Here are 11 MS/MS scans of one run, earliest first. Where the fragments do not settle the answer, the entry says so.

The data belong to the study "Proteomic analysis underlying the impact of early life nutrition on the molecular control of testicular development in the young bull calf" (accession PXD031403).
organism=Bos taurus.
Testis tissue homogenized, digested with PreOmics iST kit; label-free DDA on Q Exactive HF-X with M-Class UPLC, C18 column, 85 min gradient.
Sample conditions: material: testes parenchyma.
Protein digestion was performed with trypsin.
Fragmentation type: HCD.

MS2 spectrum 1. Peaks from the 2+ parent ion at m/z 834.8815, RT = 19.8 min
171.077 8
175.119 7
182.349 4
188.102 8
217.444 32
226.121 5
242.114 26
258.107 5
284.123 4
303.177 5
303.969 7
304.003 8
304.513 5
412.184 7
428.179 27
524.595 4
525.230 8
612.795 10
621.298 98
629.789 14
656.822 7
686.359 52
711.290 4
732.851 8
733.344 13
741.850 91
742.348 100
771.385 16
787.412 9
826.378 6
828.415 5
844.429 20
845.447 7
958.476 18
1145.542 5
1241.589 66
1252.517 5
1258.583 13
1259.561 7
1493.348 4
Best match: GEP[Oxidation]GAPGENGTPGQTGAR
P(correct): 0.65
Measured neutral mass: 1667.748 Da
What each peak is: y_16++ 13C 742.348 | y_13++ 621.298 | y_16++ 741.850 | y_13 1241.589 | y_7 686.359 | b_5 428.179 | int(P[Oxidation]GA) 242.114 | y_9 844.429 | y_10 958.476 | y_16-NH3++ 733.344 | y_8 787.412 | int(P[Oxidation]G) 171.077 | b_6 525.230 | y_16-H2O++ 732.851 | y_1 175.119 | y_14++ 656.822 | p-NH3++ 826.378 | y_3 303.177 | int(GAP) 226.121 | b_8 711.290 | int(PGE) 284.123

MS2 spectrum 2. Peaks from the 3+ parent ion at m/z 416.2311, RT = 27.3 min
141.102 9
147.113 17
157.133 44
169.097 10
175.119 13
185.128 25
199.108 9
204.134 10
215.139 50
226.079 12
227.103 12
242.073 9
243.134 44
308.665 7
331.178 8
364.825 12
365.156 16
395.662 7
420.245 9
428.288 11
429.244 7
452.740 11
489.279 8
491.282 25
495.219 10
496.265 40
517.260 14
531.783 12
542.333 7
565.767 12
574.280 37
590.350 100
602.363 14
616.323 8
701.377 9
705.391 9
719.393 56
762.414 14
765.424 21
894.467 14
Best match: ALAPEYAK[Carbamidomethyl]AAGK
P(correct): 0.70
Measured neutral mass: 1245.671 Da
What each peak is: a_2 157.133 | y_9++ 496.265 | b_2 185.128 | y_7 765.424 | y_1 147.113 | y_6 602.363 | y_8 894.467 | y_10++ 531.783 | y_2 204.134 | y_9+++ 331.178

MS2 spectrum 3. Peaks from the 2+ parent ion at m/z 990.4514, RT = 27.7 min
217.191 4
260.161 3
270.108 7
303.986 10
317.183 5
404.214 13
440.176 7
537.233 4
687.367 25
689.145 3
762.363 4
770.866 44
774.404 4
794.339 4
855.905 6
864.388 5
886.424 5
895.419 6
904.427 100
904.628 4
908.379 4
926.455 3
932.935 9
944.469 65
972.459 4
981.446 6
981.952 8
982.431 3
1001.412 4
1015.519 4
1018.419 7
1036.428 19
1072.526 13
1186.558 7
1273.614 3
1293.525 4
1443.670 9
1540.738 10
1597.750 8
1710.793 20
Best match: DGPP[Oxidation]GPP[Oxidation]GSNGAP[Oxidation]GSP[Oxidation]GISGP[Oxidation]K
P(correct): 0.75
Measured neutral mass: 1978.888 Da
What each peak is: y_20++ 904.427 | y_10 944.469 | y_17++ 770.866 | y_7 687.367 | y_19 1710.793 | b_12 1036.428 | y_12 1072.526 | y_4 404.214 | y_17 1540.738 | y_21++ 932.935 | y_16 1443.670 | p-NH3++ 981.952 | y_18 1597.750 | y_13 1186.558 | b_12-H2O 1018.419 | b_5 440.176 | b_3 270.108 | p-H2O++ 981.446 | y_19++ 855.905 | y_20-H2O++ 895.419 | y_3 317.183 | y_11 1015.519 | y_8 774.404 | b_10 908.379 | y_17-NH3++ 762.363 | b_6 537.233 | b_9 794.339 | b_15 1293.525 | y_10-H2O 926.455 | y_14 1273.614 | y_2 260.161

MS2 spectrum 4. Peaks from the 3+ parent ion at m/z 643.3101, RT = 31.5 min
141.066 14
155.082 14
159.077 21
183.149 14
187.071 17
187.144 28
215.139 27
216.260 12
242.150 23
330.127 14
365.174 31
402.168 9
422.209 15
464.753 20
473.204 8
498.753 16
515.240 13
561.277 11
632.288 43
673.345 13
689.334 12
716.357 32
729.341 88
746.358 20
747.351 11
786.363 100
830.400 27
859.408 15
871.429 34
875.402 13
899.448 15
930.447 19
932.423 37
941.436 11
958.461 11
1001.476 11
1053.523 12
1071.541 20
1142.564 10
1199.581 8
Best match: GEP[Oxidation]GPHGVQGPIGPP[Oxidation]GEEGK
P(correct): 0.35
Measured neutral mass: 1926.908 Da
What each peak is: y_8 786.363 | y_7 729.341 | y_6 632.288 | b_10 932.423 | y_18++ 871.429 | y_7++ 365.174 | a_2 159.077 | b_2 187.071 | y_10++ 498.753 | y_9 899.448 | int(GP) 155.082 | b_9 875.402 | b_11++ 515.240 | y_11 1053.523 | int(P[Oxidation]GPHGV) 561.277 | b_12 1142.564 | b_13 1199.581

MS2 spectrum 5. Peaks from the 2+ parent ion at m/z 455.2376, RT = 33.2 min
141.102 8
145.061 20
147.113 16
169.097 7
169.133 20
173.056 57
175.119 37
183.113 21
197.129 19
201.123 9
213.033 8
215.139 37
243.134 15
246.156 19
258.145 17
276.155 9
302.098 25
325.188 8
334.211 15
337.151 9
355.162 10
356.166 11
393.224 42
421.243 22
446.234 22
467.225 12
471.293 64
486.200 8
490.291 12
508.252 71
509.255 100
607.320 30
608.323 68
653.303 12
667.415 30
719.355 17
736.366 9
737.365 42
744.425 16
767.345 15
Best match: QGSFTIEK
P(correct): 0.55
Measured neutral mass: 908.461 Da
What each peak is: p-H2O++ 446.234 | y_2-H2O 258.145 | y_1 147.113 | y_4 490.291 | y_2 276.155

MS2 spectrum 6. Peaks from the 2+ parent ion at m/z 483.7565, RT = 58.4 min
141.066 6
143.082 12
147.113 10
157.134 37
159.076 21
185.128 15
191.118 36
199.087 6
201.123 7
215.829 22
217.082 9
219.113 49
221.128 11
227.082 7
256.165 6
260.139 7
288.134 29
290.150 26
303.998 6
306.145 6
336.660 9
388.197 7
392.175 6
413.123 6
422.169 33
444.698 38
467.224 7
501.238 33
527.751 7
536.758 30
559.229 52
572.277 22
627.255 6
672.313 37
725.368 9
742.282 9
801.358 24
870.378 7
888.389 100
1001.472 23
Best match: AAVTAFW[Oxidation]GK
P(correct): 0.30
Measured neutral mass: 965.498 Da
What each peak is: b_2 143.082 | y_1 147.113 | y_6 725.368 | y_3-H2O 388.197

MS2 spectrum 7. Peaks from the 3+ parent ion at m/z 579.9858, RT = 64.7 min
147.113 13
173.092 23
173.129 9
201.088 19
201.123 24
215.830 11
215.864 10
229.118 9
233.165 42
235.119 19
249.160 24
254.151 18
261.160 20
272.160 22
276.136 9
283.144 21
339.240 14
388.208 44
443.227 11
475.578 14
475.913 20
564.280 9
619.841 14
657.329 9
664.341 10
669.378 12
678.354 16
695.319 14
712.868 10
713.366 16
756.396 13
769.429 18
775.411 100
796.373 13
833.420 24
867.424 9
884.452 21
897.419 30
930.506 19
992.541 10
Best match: AESLVFVQTDKPIYK
P(correct): 0.70
Measured neutral mass: 1736.936 Da
What each peak is: a_2 173.092 | b_2 201.088 | y_13++ 769.429 | y_10++ 619.841 | y_1 147.113 | y_11++ 669.378 | y_8 992.541

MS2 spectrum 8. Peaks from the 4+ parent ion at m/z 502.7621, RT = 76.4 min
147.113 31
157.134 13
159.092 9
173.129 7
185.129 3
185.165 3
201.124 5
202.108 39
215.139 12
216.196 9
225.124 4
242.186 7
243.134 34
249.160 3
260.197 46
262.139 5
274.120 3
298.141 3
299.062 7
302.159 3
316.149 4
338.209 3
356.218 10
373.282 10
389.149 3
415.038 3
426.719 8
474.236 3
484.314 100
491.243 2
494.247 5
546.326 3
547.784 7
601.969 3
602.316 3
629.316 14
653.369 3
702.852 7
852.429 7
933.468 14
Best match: AIQAAFFYLEPRHAEDK isolated at M+2
P(correct): 0.99
PTMs: none
Measured neutral mass: 2007.019 Da (M+2 peak)
What each peak is: y_1 147.113 | y_10++ 629.316 | a_2 157.134 | y_7++ 426.719 | y_9++ 547.784 | y_11++ 702.852 | y_7 852.429 | y_2 262.139 | int(RHAE) 494.247 | b_2 185.129 | y_8++ 491.243

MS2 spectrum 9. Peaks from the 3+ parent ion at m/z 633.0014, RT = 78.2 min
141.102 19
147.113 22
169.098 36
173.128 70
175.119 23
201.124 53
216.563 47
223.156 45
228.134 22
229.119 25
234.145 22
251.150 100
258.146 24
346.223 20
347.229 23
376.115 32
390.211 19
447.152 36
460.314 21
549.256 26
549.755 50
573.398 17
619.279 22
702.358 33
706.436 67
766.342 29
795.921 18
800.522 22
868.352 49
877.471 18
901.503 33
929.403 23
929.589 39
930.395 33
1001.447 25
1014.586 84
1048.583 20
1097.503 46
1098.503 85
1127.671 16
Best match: SNHSAQDGAVENLLLLSK isolated at M+1
P(correct): 0.90
PTMs: none
Organism: Bos taurus
Measured neutral mass: 1895.982 Da (M+1 peak)
What each peak is: b_9 868.352 | y_3 347.229 | y_2 234.145 | y_7 800.522 | y_1 147.113 | y_4 460.314 | y_5 573.398

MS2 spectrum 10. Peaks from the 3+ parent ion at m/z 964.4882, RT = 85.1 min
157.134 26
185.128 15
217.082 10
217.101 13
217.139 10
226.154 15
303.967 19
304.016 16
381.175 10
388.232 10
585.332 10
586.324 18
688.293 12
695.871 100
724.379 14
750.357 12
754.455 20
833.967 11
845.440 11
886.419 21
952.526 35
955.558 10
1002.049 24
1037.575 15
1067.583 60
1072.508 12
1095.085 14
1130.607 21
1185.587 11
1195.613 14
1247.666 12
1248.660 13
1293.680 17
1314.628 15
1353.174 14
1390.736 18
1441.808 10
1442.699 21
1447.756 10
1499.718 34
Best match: DLARDESVWLEQGPPEPSEPAVVAAAR isolated at M+2
P(correct): 0.90
PTMs: none
Organism: Bos taurus
Measured neutral mass: 2890.443 Da (M+2 peak)
What each peak is: y_14++ 695.871 | y_11 1067.583 | y_10-H2O 952.526 | b_13 1499.718 | int(LA-CO) 157.134 | b_12 1442.699 | b_8 886.419 | y_8 754.455 | y_14 1390.736 | y_13 1293.680 | b_11 1314.628 | int(LA) 185.128 | y_15++ 724.379 | b_13++ 750.357 | b_9 1072.508 | b_10 1185.587 | int(ES) 217.082 | y_4 388.232 | y_15 1447.756 | int(GPPE) 381.175

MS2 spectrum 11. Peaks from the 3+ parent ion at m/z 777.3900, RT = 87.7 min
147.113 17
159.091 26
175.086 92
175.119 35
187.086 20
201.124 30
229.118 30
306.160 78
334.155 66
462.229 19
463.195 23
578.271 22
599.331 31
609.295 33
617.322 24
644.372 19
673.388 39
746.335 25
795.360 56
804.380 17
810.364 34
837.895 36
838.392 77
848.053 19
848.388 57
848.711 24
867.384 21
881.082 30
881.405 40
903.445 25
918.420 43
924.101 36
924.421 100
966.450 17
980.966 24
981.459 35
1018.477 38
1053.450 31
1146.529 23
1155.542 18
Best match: LLDNEGFDLDPGLQEPSQITK isolated at M+1
P(correct): 0.50
Other contenders: PMRKTFVSQASATMQQYAQR isolated at M+1, 0.10
The evidence is split between these peptides.
Measured neutral mass: 2329.148 Da (M+1 peak)
What each peak is for the leading candidate: y_6 673.388 | y_11++ 599.331 | y_1 147.113